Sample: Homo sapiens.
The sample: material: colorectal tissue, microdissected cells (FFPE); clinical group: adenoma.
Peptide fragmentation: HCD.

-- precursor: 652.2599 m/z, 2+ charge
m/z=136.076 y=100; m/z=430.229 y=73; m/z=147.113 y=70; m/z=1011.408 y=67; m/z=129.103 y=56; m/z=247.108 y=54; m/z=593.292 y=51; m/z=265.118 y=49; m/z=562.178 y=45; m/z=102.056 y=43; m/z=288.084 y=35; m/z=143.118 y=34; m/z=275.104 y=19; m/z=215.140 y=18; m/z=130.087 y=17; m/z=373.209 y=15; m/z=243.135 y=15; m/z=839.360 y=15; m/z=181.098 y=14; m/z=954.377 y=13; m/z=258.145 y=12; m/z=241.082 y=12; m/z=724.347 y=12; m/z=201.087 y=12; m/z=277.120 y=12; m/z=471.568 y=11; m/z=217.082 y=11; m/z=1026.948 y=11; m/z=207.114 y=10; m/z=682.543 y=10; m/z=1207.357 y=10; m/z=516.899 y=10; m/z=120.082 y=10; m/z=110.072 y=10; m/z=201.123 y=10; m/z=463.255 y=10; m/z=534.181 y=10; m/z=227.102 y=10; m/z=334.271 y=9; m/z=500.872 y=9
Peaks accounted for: 147.113: y1 +K | 373.209: y3 +PE | 430.229: y4 +G | 593.292: y5 +Y | 839.360: y7 +DM | 1011.408: y9 +GD | 129.103: y1-H2O | 130.087: y1-NH3 | 258.145: y2-H2O | 275.104: b2-H2O | 562.178: b5-H2O | 102.056: a1 | 265.118: a2 | 227.102: int PE | 288.084: int GDD | 136.076: imm. Y
Top hit: EYGDDMYGPEK, 0.90
Modifications: none
Elemental formula: C56H78N12O22S
Error: -1.7 ppm
Matched intensity: 67%
Organism: Homo sapiens
Precursor neutral mass: 1302.505 Da